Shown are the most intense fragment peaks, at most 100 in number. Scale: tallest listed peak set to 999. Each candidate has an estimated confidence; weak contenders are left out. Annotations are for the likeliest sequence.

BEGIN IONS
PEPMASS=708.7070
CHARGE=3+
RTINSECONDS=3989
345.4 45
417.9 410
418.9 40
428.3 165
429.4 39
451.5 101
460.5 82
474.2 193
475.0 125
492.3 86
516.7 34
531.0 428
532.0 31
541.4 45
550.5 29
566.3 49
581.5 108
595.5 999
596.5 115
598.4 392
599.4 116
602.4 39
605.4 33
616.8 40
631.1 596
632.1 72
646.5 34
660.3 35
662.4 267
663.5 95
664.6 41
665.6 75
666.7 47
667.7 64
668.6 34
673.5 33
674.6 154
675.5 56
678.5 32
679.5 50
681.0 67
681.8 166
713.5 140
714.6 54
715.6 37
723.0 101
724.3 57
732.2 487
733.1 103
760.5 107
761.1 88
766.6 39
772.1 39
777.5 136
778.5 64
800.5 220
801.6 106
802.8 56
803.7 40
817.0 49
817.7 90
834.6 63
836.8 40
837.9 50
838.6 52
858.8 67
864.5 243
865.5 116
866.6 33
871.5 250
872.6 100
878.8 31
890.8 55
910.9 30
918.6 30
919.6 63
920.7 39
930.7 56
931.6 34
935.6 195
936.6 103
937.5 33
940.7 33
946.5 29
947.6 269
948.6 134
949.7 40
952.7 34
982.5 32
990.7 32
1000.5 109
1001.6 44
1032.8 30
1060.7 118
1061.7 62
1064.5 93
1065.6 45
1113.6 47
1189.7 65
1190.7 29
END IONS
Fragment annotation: 595.5 = b7++; 631.1 = b8++; 732.2 = b10++; 531.0 = b6++; 417.9 = b4++; 947.6 = b5+; 662.4 = y6+; 864.5 = y8+; 935.6 = y9+; 674.6 = b9++; 777.5 = y7+; 948.6 = b5+ 13C; 1060.7 = b6+; 865.5 = y8+ 13C; 760.5 = b11++ or y7-NH3+; 936.6 = y9+ 13C; 723.0 = b10-H2O++; 663.5 = y6+ 13C; 1064.5 = y10+; 492.3 = y4+; 1189.7 = b7+; 778.5 = y7+ 13C; 834.6 = b4+; 1061.7 = b6+ 13C; 817.0 = b12++; 1065.6 = y10+ 13C; 605.4 = y5+; 1190.7 = b7+ 13C
ID: [+304.2054]-RFD[-18.0106]EILEASDGIM[+15.9949]VAR
Posterior probability: 0.45
Could also be: [+304.2054]-RFDE[-18.0106]ILEASDGIM[+15.9949]VAR - 0.40

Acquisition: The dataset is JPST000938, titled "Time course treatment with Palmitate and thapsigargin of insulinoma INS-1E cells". Material from Rattus rattus was analysed. The sample: material: INS-1E insulinoma cells; strain: INS-1E. The peptides come from proteins digested with trypsin. Fragmentation: CID; instrument: LTQ Orbitrap Velos. Fragment m/z values are accurate only to about 0.5.